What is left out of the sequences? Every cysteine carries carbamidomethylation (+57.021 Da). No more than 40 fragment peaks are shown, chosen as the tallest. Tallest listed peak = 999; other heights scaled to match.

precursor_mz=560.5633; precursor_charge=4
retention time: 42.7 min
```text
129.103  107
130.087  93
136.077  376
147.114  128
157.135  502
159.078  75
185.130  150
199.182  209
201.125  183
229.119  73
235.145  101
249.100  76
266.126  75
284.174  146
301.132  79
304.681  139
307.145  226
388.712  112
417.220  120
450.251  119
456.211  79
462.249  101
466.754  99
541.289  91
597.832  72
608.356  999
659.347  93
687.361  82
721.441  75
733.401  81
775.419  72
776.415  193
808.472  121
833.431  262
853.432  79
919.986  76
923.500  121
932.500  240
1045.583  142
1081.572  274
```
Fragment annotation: y1-H2O+ 129.103, y1-NH3+ 130.087, y1+ 147.114, a2+ 157.135, internal GT 159.078, b2+ 185.130, internal SI 201.125, internal QH 266.126, y2+ 284.174, y5++ 304.681, b8++ 417.220, b4+ 450.251, y8++ 462.249, b9++ 466.754, y10++ 541.289, y11++ 597.832, y5+ 608.356, b7-H2O+ 687.361, y6+ 721.441, y7+ 808.472, b8+ 833.431, y8+ 923.500, b9+ 932.500, b10+ 1045.583, y10+ 1081.572
Shortlist: {"AIQHPGTQVLIGTDSIPNLHK": 0.90}
Modifications: none
Elemental formula: C99H163N29O30
Calculated mass: 2238.2121 Da
Mass error: +5.4 ppm
Matched intensity: 70%
Cleavages seen: 12 of 20
Neutral mass: 2238.224 Da
Residues the ladder does not order: A1-I2, Q3-H4, P5-Q8, G12-T13, P17-L19

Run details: Cleavage enzyme: trypsin. Measured on Orbitrap Exploris 480 (HCD).